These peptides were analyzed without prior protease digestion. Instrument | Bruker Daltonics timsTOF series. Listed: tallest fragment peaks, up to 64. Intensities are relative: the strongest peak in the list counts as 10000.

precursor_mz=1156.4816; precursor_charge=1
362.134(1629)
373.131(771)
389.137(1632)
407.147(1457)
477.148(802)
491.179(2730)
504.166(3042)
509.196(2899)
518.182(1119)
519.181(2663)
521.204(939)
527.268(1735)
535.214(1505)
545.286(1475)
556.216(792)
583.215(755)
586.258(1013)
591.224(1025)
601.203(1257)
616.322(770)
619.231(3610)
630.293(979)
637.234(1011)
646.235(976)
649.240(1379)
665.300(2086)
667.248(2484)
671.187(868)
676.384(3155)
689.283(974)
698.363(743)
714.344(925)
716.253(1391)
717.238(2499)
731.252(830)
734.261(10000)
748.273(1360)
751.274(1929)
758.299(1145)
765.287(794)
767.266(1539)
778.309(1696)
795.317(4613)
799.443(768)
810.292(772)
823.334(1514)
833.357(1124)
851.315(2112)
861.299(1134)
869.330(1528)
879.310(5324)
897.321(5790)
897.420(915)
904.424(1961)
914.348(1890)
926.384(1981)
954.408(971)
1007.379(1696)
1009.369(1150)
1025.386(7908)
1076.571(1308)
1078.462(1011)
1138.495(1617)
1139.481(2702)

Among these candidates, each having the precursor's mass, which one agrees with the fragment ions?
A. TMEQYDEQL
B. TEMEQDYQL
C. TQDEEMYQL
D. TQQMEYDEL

B (TEMEQDYQL). Matches among the b and y ions: 3 for A, 7 for B, 3 for C and 1 for D.

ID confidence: high, 99%
Peak labels:
ion	m/z
b(3)	362.134
int. EQD	373.131
int. QDY	407.147
b(4)	491.179
int. MEQD	504.166
int. EMEQ	518.182
int. QDYQ	535.214
b(5)	619.231
b(6)-H2O	716.253
b(6)-NH3	717.238
b(6)	734.261
y(6)-NH3	778.309
a(7)	869.330
b(7)-H2O	879.310
b(7)	897.321
y(7)	926.384
b(8)-H2O	1007.379
b(8)	1025.386